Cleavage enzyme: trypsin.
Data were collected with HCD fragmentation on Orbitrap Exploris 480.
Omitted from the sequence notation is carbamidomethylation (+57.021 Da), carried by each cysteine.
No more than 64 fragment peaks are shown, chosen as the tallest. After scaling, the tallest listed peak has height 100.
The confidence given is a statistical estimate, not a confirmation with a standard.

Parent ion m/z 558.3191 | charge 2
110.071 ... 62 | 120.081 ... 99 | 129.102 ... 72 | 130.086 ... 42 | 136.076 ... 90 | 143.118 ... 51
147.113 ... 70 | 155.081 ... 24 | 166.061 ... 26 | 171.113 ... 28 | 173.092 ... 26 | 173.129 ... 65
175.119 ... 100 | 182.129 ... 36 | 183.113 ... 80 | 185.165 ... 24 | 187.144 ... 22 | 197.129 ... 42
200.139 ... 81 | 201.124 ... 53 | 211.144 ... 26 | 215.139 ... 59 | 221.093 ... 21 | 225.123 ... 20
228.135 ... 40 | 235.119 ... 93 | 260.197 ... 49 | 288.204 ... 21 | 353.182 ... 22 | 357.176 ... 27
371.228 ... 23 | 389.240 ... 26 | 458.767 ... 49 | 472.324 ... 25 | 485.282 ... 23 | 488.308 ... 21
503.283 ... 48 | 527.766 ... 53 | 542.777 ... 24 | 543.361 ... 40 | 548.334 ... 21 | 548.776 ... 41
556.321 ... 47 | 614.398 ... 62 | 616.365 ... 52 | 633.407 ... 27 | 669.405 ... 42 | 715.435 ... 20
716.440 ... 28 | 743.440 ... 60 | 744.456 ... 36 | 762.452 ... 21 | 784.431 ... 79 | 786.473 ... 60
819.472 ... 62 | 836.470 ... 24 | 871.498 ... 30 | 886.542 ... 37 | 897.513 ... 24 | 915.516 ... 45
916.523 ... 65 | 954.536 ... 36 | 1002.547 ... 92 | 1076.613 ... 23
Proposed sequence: ISEGIINELK, probability 0.99
Calculated monoisotopic mass: 1114.6234 Da
Precursor error: +0.2 ppm
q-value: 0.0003
Measured neutral mass: 1114.624 Da
Order not shown by the fragments: G4-I5
Interpreted peaks: 129.102 [y1-H2O]; 130.086 [y1-NH3]; 147.113 [y1]; 173.129 [a2]; 183.113 [b2-H2O]; 201.124 [b2]; 260.197 [y2]; 357.176 [INE internal]; 371.228 [y3-H2O]; 389.240 [y3]; 503.283 [y4]; 616.365 [y5]; 786.473 [y7]; 897.513 [y8-H2O]; 915.516 [y8]; 1002.547 [y9]
Probable co-eluting peptide: YGIDLAVNPR (2+, m/z 559.30): 175.119 [y1]; 221.093 [b2]; 485.282 [y4]; 556.321 [y5]; 669.405 [y6]; 784.431 [y7]; 954.536 [y9]